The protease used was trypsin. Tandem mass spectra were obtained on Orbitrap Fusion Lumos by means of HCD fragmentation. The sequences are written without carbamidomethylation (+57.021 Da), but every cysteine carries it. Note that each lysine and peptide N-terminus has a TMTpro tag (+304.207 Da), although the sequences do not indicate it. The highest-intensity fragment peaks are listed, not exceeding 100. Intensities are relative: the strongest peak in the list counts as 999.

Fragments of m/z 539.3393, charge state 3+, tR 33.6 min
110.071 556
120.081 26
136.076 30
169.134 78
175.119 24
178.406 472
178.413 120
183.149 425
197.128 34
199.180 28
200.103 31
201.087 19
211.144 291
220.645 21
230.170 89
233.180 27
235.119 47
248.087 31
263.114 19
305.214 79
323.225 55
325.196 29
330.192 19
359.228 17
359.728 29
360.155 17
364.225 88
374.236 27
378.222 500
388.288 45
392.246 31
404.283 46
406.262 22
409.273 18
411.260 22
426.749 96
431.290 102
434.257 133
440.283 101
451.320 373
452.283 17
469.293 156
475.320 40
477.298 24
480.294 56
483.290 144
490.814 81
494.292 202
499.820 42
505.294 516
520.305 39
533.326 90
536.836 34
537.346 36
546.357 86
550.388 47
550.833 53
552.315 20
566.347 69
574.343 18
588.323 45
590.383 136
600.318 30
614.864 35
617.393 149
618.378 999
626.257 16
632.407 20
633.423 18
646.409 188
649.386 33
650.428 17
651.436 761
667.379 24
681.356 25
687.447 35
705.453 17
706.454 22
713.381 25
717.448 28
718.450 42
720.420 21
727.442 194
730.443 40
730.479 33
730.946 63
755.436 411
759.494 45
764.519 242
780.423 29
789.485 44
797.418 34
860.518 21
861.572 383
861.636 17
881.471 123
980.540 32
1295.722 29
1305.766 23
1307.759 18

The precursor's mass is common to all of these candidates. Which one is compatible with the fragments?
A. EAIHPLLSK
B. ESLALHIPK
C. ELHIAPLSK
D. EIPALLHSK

A.

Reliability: 99%
Assigned peaks: {"618.378": "b3", "651.436": "y3", "110.071": "immonium H", "505.294": "b2", "378.222": "b4^2", "183.149": "int PL-CO", "755.436": "b4", "861.572": "y5", "451.320": "y1", "211.144": "int PL", "764.519": "y4", "727.442": "a4", "483.290": "b6^2", "590.383": "a3", "434.257": "b1", "431.290": "y5^2", "426.749": "b5^2", "490.814": "y6-H2O^2", "305.214": "intact tag", "235.119": "int HP", "499.820": "y6^2", "477.298": "a2", "406.262": "a1", "411.260": "int PLLS", "574.343": "b8-H2O^2", "633.423": "y3-H2O"}